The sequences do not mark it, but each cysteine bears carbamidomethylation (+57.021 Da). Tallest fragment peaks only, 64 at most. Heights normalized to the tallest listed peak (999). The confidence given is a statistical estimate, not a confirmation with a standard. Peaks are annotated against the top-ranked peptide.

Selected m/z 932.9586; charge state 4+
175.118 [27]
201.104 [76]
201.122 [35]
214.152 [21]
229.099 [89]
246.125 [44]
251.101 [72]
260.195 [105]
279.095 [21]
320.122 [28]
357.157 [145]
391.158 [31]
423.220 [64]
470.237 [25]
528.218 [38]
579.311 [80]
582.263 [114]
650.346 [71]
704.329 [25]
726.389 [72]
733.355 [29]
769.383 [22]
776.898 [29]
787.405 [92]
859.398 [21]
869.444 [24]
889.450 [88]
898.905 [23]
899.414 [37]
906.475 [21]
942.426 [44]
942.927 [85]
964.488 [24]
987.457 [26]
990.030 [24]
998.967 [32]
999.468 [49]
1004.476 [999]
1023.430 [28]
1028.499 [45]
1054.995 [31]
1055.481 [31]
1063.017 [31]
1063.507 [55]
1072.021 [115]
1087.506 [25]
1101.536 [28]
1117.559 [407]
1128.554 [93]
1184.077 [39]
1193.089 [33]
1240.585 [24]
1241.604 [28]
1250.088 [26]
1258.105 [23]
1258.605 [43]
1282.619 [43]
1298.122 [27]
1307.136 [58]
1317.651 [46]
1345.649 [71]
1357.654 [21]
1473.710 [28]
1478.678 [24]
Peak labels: y2 260.195, y5 579.311, y6 650.346, y7 787.405, y11 1282.619, y15^2 869.444, y18^2 1028.499, y19^2 1072.021, y20^2 1128.554, y22^2 1258.105, b2 279.095, b4 582.263, b7 889.450, b8 1004.476, b9 1117.559, b11 1345.649, b12 1473.710, y19-H2O^2 1063.017, y19-NH3^2 1063.507, y21-NH3^2 1184.077, y23-NH3^2 1298.122, b8-NH3 987.457, a2 251.101, a11 1317.651, int PM-CO 201.104, int LS 201.122, int PM 229.099, int GFD 320.122, int PMQ 357.157, int AGFD 391.158, int PPLD 423.220, int IPMQ 470.237, y22^2 isotope 1258.605
Possible identities: {"DYFRPPLDIPMQLSGNFGELRPNHFHAGFDLK": "confident, 99%"}
Share of listed intensity explained: 76%
Cleavages seen: 16 of 31
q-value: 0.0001
Protein match: Zoocin A peptidase family M23 (Fjoh_0119, A5FNQ4)
Location: 26-57
Protein's organism: Flavobacterium johnsoniae
Stretches of unproven order: D1-Y2, F3-R4, P5-L7, G15-F17, G18-R21, P22-F25, G28-D30, L31-K32

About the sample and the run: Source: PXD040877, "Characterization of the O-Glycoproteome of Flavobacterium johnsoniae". The biological material was derived from Flavobacterium johnsoniae UW101. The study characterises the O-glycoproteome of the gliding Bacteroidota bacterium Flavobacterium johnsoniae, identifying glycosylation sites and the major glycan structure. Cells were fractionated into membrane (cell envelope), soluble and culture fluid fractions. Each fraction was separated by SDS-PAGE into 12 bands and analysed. The digestion used trypsin. Spectrometer: Orbitrap Fusion Lumos.